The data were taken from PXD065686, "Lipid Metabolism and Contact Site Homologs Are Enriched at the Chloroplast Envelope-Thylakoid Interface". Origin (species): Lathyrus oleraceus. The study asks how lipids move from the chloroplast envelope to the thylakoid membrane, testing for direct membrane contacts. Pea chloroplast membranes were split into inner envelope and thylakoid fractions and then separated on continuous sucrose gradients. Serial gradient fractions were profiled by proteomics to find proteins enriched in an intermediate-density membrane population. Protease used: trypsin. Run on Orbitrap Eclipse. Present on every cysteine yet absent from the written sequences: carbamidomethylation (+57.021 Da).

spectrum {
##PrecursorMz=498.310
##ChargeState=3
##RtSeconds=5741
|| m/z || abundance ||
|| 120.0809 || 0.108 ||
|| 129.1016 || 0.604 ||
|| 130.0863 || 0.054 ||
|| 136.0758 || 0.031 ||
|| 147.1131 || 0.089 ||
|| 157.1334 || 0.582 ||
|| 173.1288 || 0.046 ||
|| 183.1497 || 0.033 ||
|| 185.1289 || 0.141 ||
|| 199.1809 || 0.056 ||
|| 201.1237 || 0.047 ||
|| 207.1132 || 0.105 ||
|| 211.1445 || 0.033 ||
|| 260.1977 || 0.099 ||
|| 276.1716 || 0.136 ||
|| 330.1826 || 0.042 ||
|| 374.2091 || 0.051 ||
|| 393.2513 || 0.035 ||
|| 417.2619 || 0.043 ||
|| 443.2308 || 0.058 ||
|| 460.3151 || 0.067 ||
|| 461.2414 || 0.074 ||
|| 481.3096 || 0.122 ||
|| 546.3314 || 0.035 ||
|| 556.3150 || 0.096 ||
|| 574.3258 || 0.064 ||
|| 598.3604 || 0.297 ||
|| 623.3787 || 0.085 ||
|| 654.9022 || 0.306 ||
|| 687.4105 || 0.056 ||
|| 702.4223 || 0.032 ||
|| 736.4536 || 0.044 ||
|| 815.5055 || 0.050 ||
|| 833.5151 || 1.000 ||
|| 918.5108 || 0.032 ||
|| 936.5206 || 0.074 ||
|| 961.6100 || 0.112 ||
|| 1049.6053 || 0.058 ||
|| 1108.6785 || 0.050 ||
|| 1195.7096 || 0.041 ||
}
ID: ALISFKPLYSILK
ID confidence: 99%
Molecular formula: C74H121N15O17 | Backbone bonds with an ion: 9 of 12 | Protein's organism: Pisum sativum
What each peak is:
120.0809,immonium F
129.1016,y1-H2O
130.0863,y1-NH3
136.0758,immonium Y
147.1131,y1
157.1334,a2
173.1288,internal IS-CO
183.1497,internal PL-CO
185.1289,b2
201.1237,internal IS
211.1445,internal PL
260.1977,y2
276.1716,internal FK
374.2091,internal PLY
417.2619,y7++
460.3151,y4
461.2414,internal PLYS
481.3096,y8++
546.3314,y9-NH3++
574.3258,internal PLYSI
598.3604,y10++
623.3787,y5
654.9022,y11++
687.4105,internal PLYSIL
815.5055,y7-H2O
833.5151,y7
961.6100,y8
1108.6785,y9
1195.7096,y10